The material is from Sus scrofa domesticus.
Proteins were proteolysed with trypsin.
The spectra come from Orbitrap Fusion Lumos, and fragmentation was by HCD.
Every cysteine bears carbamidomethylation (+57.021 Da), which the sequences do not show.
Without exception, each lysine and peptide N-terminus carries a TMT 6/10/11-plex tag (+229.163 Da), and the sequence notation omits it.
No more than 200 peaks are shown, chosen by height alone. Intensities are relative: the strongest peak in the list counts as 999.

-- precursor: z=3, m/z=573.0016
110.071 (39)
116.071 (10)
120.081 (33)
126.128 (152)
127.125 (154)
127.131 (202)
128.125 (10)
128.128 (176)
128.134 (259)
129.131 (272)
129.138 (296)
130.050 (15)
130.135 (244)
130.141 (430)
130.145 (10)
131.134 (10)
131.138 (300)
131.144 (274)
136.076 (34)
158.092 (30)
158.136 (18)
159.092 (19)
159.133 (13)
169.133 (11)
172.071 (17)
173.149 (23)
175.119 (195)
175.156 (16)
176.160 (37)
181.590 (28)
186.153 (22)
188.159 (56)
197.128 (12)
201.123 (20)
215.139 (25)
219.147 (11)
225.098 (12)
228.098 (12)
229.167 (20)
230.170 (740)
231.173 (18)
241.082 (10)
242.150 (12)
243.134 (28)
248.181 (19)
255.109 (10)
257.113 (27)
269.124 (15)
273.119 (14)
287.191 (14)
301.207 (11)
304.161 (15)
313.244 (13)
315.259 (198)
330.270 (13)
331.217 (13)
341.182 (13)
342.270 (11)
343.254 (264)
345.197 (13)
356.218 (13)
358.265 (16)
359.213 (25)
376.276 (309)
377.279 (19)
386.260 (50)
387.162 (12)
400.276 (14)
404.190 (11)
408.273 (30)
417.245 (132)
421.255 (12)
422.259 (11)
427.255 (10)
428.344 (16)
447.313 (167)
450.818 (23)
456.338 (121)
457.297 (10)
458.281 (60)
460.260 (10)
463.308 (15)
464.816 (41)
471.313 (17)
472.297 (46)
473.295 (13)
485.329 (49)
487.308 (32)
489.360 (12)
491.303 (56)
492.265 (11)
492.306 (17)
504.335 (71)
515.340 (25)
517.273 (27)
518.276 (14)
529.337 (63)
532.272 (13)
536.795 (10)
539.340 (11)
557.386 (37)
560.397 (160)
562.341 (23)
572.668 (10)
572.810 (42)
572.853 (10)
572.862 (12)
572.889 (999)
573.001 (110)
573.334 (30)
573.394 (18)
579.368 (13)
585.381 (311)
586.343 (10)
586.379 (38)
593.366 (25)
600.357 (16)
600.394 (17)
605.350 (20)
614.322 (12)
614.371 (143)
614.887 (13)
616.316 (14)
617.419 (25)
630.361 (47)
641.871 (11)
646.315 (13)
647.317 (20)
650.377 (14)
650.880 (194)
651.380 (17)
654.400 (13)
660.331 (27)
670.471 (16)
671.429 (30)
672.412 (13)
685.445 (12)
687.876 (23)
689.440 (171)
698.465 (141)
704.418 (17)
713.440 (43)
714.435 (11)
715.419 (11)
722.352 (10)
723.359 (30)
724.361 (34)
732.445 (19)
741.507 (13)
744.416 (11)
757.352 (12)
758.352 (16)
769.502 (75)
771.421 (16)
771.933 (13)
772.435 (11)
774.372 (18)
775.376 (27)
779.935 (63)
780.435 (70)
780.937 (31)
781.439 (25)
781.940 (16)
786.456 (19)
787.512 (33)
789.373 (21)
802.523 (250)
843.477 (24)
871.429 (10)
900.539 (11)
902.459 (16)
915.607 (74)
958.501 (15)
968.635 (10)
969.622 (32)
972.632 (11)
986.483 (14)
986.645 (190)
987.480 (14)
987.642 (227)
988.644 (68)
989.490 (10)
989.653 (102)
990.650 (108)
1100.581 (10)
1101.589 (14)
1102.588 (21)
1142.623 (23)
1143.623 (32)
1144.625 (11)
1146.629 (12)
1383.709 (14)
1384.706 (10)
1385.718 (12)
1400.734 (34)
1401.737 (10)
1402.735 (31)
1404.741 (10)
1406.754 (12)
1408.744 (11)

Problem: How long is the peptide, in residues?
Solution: Residues: 10.

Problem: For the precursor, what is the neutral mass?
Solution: The calculation (m/z − 1.00728) × 3 returns 1715.983 Da.

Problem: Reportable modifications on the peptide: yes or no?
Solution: The answer is no.

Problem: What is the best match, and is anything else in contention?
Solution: IDKLEQDIER (99%)

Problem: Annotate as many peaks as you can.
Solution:
| m/z | ion |
|---|---|
| 230.170 | whole tag |
| 130.141 | reporter |
| 131.138 | reporter |
| 129.138 | reporter |
| 131.144 | reporter |
| 129.131 | reporter |
| 343.254 | b1 |
| 128.134 | reporter |
| 130.135 | reporter |
| 127.131 | reporter |
| 315.259 | a1 |
| 175.119 | y1 |
| 650.880 | b7²⁺ |
| 128.128 | reporter |
| 127.125 | reporter |
| 126.128 | reporter |
| 417.245 | y3 |
| 573.001 | precursor³⁺ |
| 529.337 | b5²⁺ |
| 458.281 | b2 |
| 630.361 | y8²⁺ |
| 464.816 | b4²⁺ |
| 586.379 | internal DKL |
| 408.273 | b3²⁺ |
| 158.092 | y1-NH3 |
| 573.334 | precursor³⁺ 13C |
| 660.331 | y5 |
| 593.366 | b6²⁺ |
| 687.876 | y9²⁺ |
| 789.373 | y6 |
| 231.173 | whole tag 13C |
| 651.380 | b7²⁺ 13C |
| 600.394 | internal KLE |
| 902.459 | y7 |
| 304.161 | y2 |
| 532.272 | y4 |
| 641.871 | b7-H2O²⁺ |
| 715.419 | internal DKLE |
| 131.134 | reporter |
| 130.145 | reporter |
| 128.125 | reporter |

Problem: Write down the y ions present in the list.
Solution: y1, y2, y3, y4, y5, y6, y7, y8 and y9.

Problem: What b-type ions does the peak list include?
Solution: b1, b2, b3, b4, b5, b6 and b7.

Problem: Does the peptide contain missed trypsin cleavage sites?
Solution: Uncut after K3; total 1.